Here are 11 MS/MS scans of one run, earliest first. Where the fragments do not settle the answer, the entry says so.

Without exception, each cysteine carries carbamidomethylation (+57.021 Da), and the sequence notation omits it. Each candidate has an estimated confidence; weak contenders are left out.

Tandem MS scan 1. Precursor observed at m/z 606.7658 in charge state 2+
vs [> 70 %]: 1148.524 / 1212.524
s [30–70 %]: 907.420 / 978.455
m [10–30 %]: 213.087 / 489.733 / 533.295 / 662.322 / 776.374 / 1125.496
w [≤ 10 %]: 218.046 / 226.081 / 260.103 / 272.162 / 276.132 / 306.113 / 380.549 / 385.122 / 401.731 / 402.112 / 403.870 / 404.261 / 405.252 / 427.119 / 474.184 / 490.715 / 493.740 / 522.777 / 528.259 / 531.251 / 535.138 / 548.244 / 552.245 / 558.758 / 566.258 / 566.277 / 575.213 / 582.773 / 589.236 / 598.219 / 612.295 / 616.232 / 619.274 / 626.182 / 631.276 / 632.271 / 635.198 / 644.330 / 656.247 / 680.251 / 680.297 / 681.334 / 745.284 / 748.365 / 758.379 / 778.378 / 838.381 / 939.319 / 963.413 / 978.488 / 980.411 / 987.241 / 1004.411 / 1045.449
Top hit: SM(+15.99)AMNEEEKK (0.99)
Mods: oxidation on M2
Theoretical neutral mass: 1211.5162 Da
Ion assignments:
533.30,y4
776.37,y6
907.42,y7
978.46,y8
489.73,y8++
1125.50,y9
306.11,b3
644.33,y5-H2O
758.38,y6-H2O
745.28,b7-CH4SO
1212.52,precursor

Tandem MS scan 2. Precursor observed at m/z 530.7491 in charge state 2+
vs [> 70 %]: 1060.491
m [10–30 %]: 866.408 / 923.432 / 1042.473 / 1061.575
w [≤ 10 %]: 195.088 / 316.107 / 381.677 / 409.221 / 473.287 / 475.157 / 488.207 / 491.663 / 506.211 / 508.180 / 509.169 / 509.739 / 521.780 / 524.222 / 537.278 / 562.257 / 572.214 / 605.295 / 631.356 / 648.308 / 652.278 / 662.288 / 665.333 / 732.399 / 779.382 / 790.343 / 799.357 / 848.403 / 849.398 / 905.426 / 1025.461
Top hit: HGSNQQFSR (0.99)
Mods: none
Theoretical neutral mass: 1059.4846 Da
Ion assignments:
409.22,y3
537.28,y4
665.33,y5
779.38,y6
866.41,y7
923.43,y8
195.09,b2
524.22,b5
652.28,b6
799.36,b7
648.31,y5-NH3
381.68,y6-NH3++
848.40,y7-H2O
849.40,y7-NH3
905.43,y8-H2O
506.21,b5-H2O
1060.49,precursor

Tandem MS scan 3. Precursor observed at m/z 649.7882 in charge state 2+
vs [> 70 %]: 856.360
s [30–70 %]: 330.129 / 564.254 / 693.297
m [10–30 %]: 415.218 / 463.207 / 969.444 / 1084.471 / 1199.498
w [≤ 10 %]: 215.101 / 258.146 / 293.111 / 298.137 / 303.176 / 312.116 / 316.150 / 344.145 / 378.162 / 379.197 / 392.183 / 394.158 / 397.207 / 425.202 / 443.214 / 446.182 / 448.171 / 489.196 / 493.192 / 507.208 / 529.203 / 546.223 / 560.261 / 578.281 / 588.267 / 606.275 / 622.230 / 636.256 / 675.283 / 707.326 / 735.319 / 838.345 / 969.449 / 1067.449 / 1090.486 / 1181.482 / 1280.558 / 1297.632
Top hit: VDDIYETCQR (0.99)
Mods: only the fixed ones
Theoretical neutral mass: 1297.5609 Da
Ion assignments:
303.18,y2
463.21,y3
564.25,y4
693.30,y5
856.36,y6
969.44,y7
1084.47,y8
1199.50,y9
215.10,b2
330.13,b3
443.21,b4
606.28,b5
735.32,b6
446.18,y3-NH3
675.28,y5-H2O
838.35,y6-H2O
1067.45,y8-NH3
1181.48,y9-H2O
312.12,b3-H2O
425.20,b4-H2O
588.27,b5-H2O
415.22,a4
578.28,a5
707.33,a6
293.11,int. YE
344.15,int. DDI
392.18,int. DIY
394.16,int. YET
507.21,int. DDIY

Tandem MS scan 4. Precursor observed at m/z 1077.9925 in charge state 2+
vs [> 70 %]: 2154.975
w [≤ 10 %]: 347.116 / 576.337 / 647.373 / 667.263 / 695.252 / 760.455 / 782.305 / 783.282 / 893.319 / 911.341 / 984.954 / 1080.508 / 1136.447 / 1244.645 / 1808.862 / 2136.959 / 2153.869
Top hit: WCQGYSEPGAGSDLASLQTK (0.90)
Mods: only the fixed ones
Theoretical neutral mass: 2153.9688 Da
Ion assignments:
576.34,y5
647.37,y6
760.46,y7
1244.65,y13
1808.86,y18
984.95,y19++
347.12,b2
695.25,b5
782.31,b6
911.34,b7
1136.45,b10
893.32,b7-H2O
667.26,a5
2154.98,precursor

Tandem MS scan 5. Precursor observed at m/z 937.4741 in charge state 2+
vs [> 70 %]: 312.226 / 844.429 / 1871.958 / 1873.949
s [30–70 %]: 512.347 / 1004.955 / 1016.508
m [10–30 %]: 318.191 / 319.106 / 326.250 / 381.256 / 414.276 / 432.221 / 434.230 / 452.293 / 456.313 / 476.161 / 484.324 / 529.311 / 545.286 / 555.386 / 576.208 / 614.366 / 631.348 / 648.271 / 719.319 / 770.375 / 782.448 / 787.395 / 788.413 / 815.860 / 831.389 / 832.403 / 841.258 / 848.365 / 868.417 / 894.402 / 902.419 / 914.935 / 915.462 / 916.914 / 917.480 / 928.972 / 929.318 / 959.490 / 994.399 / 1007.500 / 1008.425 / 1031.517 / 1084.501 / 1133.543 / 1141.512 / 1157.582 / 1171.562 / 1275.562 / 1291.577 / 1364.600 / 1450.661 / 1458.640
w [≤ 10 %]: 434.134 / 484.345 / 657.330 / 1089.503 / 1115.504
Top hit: LVVLSACDTAGGGQLDAAR (0.99)
Mods: only the fixed ones
Theoretical neutral mass: 1872.9364 Da
Ion assignments:
432.22,y4
787.40,y8
844.43,y9
915.46,y10
1016.51,y11
1291.58,y13
831.39,y17++
312.23,b3
512.35,b5
959.49,b9
770.38,y8-NH3
928.97,precursor-NH3++
1873.95,precursor
319.11,int. SAC
434.13,int. SACD

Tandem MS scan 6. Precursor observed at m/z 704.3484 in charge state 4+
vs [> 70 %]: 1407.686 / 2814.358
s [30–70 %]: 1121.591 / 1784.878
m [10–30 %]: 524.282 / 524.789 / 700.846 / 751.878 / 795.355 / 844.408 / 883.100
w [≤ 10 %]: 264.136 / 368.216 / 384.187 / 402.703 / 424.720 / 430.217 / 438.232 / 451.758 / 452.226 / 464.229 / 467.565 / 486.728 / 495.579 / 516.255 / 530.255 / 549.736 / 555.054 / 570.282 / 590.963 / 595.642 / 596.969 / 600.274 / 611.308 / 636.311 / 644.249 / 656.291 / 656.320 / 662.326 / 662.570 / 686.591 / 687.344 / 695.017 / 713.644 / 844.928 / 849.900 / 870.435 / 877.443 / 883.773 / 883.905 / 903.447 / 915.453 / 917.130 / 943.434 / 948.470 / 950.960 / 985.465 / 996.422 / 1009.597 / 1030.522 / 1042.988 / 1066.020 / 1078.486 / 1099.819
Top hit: APSADKNFAQPWTHTDERQLFGAAR (0.90)
Mods: none
Theoretical neutral mass: 2813.3634 Da
Ion assignments:
524.28,y9++
700.85,y12++
467.57,y12+++
844.41,y14++
1784.88,y15
1066.02,y18++
570.28,b6
1030.52,y9-NH3
948.47,y16-NH3++

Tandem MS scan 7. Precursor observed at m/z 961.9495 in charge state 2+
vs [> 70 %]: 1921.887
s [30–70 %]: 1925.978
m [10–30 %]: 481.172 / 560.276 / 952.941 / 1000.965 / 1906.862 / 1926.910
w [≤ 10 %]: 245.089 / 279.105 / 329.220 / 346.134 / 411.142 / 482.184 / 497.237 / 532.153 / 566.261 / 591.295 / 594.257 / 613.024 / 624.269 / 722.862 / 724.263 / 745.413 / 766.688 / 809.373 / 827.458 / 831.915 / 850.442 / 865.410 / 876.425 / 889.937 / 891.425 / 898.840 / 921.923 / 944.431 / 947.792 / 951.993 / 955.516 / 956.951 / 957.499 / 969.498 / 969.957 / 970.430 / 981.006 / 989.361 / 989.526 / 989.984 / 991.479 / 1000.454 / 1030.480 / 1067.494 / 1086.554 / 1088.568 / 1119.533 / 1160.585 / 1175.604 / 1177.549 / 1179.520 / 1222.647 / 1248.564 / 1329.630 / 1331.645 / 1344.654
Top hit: M(+15.99)DFALNEDQVAIQDAAR (0.90)
Mods: oxidation on M1
Theoretical neutral mass: 1921.8840 Da
Ion assignments:
560.28,y5
1086.55,y10
1329.63,y12
481.17,b4
594.26,b5
566.26,a5
952.94,precursor-H2O++

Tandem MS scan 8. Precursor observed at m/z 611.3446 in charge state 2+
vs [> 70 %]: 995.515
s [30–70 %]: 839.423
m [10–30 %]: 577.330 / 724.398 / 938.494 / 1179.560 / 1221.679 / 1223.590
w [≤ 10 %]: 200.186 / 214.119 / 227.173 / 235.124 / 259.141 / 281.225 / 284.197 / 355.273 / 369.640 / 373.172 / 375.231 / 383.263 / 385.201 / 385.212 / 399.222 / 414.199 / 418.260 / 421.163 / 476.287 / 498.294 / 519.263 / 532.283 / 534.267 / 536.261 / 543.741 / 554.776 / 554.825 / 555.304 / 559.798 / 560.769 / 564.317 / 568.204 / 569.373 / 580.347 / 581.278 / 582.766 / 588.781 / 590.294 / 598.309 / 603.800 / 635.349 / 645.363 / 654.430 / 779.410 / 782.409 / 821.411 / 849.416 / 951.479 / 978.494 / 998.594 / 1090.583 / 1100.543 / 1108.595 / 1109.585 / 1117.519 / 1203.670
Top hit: LIGVDFTTVTR (0.99)
Mods: none
Theoretical neutral mass: 1220.6765 Da
Ion assignments:
375.23,y3
476.29,y4
577.33,y5
724.40,y6
839.42,y7
938.49,y8
995.52,y9
1108.60,y10
227.17,b2
284.20,b3
383.26,b4
498.29,b5
645.36,b6
259.14,y2-NH3
821.41,y7-H2O
978.49,y9-NH3
1090.58,y10-H2O
355.27,a4
1221.68,precursor

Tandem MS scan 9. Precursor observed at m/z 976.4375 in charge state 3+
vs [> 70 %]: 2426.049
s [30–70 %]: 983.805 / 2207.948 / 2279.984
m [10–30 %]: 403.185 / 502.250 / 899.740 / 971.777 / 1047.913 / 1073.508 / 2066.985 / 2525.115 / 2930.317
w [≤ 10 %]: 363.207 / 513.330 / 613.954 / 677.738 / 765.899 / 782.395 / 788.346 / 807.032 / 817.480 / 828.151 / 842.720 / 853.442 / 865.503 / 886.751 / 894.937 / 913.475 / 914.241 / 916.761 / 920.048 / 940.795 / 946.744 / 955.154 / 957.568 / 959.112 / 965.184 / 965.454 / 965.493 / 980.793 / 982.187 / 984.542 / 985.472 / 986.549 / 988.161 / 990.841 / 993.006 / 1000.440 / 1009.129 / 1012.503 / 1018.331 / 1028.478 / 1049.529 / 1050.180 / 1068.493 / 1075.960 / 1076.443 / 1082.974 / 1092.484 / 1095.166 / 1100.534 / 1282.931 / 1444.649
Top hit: TETAVFAGGCFWCMEHDMQGVPGVLK (0.60); else none of these (0.40)
Ion assignments:
1075.96,y18++
2207.95,y19
2426.05,y21
2525.12,y22
899.74,y24+++
403.19,b4
502.25,b5

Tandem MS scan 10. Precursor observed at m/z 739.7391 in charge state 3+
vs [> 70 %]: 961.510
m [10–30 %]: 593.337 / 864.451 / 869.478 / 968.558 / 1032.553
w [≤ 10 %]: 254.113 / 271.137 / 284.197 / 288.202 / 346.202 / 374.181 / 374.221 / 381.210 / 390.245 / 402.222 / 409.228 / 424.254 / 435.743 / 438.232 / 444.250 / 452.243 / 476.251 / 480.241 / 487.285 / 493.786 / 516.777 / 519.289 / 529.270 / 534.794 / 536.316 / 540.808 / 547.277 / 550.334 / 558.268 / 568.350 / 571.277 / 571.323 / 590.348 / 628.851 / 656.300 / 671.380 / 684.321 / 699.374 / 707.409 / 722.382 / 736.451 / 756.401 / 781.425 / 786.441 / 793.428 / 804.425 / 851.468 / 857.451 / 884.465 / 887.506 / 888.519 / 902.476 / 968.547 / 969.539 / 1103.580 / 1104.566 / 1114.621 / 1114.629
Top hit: AVLNGLAFTVQAAPAAEGFTIR (0.99)
Mods: none
Theoretical neutral mass: 2216.1954 Da
Ion assignments:
288.20,y2
536.32,y4
593.34,y5
722.38,y6
793.43,y7
864.45,y8
961.51,y9
1032.55,y10
516.78,y10++
1103.58,y11
284.20,b3
568.35,b6
786.44,b8
887.51,b9
1114.63,b11
519.29,y4-NH3
381.21,b4-NH3
438.23,b5-NH3
550.33,b6-H2O
869.48,b9-H2O
968.56,b10-H2O
969.54,b10-NH3
476.25,int. FTVQ

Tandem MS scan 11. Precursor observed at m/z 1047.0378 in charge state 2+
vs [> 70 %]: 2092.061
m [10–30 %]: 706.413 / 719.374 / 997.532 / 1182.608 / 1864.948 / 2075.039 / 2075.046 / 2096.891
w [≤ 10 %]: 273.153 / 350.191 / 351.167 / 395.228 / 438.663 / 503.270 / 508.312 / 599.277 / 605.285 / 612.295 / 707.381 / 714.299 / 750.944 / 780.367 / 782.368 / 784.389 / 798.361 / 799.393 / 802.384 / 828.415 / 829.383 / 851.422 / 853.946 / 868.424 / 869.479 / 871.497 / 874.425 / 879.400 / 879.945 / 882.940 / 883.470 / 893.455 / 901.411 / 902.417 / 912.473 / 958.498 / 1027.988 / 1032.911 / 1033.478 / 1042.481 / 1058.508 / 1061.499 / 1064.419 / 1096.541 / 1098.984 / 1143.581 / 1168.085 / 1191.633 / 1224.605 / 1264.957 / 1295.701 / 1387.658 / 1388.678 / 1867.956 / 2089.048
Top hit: DLTGPQWLNAGAYPTITFK (0.99)
Mods: none
Theoretical neutral mass: 2092.0629 Da
Ion assignments:
395.23,y3
508.31,y4
706.41,y6
869.48,y7
997.53,y9
1182.61,y11
1295.70,y12
853.95,y15++
1864.95,y17
612.30,b6
1096.54,b10
1224.61,b12
1387.66,b13
780.37,b7-H2O
893.46,b8-H2O

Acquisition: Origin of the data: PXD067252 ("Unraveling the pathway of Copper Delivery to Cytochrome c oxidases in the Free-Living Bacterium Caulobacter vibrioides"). This one is from Caulobacter vibrioides NA1000. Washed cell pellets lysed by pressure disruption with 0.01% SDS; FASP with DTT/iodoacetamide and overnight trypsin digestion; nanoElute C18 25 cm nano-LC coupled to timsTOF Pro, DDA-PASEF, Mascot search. Sample details: strain: NA1000; material: whole cells. Digestion was done with trypsin. The instrument in this experiment was timsTOF Pro.